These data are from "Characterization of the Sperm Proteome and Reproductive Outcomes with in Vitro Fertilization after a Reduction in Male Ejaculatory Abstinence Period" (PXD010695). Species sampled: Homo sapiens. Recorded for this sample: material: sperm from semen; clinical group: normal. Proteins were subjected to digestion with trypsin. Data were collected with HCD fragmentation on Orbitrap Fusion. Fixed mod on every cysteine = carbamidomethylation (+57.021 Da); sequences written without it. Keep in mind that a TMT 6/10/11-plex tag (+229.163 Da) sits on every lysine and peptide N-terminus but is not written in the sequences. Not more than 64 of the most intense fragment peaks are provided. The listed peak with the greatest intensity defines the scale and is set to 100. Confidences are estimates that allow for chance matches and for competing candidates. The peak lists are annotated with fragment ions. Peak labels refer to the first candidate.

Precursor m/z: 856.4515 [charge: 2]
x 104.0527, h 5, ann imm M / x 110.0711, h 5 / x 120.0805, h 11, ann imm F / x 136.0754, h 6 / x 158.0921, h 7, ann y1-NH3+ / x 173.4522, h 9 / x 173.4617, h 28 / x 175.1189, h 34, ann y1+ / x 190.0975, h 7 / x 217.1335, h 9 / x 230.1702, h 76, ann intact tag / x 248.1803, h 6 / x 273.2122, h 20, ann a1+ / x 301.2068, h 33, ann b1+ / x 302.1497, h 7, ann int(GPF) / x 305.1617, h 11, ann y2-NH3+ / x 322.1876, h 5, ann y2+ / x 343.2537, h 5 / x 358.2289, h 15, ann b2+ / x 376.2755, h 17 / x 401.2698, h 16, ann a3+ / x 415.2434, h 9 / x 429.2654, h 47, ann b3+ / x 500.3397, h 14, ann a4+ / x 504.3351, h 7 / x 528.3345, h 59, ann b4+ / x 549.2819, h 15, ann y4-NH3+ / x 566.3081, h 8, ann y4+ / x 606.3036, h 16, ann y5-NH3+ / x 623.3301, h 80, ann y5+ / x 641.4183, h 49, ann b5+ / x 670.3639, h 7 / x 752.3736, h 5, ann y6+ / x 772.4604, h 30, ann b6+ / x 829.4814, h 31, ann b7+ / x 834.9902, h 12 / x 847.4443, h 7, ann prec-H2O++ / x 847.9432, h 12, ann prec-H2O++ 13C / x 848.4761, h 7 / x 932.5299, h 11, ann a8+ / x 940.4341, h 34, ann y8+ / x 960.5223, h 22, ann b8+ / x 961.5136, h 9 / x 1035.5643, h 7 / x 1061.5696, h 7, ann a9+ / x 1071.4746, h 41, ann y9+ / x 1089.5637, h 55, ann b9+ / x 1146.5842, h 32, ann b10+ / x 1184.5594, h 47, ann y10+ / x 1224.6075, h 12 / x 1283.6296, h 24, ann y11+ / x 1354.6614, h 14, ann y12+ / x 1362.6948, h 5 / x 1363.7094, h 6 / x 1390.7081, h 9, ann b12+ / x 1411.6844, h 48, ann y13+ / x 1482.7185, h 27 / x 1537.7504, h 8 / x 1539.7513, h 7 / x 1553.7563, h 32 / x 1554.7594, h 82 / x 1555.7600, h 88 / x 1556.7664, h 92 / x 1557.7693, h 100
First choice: AGAVLMGMEGPFFR (very high, 99%)
Modifications: only the fixed ones; Elemental formula: C75[13C]4H123N18[15N]O19S2; Intensity explained: 61%; Backbone bonds with an ion: 12 of 13; Source protein: Izumo sperm-egg fusion protein 2 (IZUMO2, Q6UXV1); Protein's organism: Homo sapiens; Neutral mass: 1710.888 Da; Order not shown by the fragments: P11-F12